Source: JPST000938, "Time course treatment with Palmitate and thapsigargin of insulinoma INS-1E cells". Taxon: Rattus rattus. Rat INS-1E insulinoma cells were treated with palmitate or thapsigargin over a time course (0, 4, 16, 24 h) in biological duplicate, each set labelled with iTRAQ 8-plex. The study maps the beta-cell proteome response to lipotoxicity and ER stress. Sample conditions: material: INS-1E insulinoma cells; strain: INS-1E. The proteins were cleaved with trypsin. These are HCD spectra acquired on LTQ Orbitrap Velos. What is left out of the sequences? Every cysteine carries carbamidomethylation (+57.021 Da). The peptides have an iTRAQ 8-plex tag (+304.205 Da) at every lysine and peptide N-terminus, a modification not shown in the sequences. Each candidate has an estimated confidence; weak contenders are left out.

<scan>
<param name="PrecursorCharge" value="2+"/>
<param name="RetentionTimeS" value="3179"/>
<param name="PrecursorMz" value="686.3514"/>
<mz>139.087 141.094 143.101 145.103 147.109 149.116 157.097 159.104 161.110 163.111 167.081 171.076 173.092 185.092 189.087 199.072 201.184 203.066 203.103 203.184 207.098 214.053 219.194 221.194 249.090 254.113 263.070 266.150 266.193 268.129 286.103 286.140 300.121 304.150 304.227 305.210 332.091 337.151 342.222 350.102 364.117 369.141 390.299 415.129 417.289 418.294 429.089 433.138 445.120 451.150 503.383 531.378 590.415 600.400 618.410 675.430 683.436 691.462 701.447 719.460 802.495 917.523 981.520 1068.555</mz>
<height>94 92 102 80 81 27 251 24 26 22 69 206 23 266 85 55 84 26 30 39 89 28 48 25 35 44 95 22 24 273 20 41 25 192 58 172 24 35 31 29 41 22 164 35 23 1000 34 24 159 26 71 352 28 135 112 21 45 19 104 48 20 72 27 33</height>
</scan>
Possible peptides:
1. ILSTM(ox)DSPST (confidence 0.99)
Elemental formula: C50[13C]7H98N13[15N]O22S
Mass error: -1.7 ppm
Matched intensity: 65%
Bonds covered: 7 of 9
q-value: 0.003
Residues whose order the peaks leave open: M5-D6, S9-T10
Interpreted peaks: 157.097 -> internal-SP-CO, 167.081 -> internal-SP-H2O, 185.092 -> internal-SP, 189.087 -> y2-H2O, 203.066 -> internal-DS, 207.098 -> y2, 249.090 -> internal-TM(ox), 263.070 -> internal-M(ox)D, 286.140 -> y3-H2O, 300.121 -> internal-DSP, 304.150 -> y3, 305.210 -> whole tag, 332.091 -> internal-M(ox)DS-H2O, 350.102 -> internal-M(ox)DS, 364.117 -> internal-TM(ox)D, 390.299 -> a1, 418.294 -> b1, 451.150 -> internal-STM(ox)D, 503.383 -> a2, 531.378 -> b2, 590.415 -> a3, 600.400 -> b3-H2O, 618.410 -> b3, 691.462 -> a4, 701.447 -> b4-H2O, 719.460 -> b4, 802.495 -> b5-CH4SO, 917.523 -> b6-CH4SO, 981.520 -> b6, 1068.555 -> b7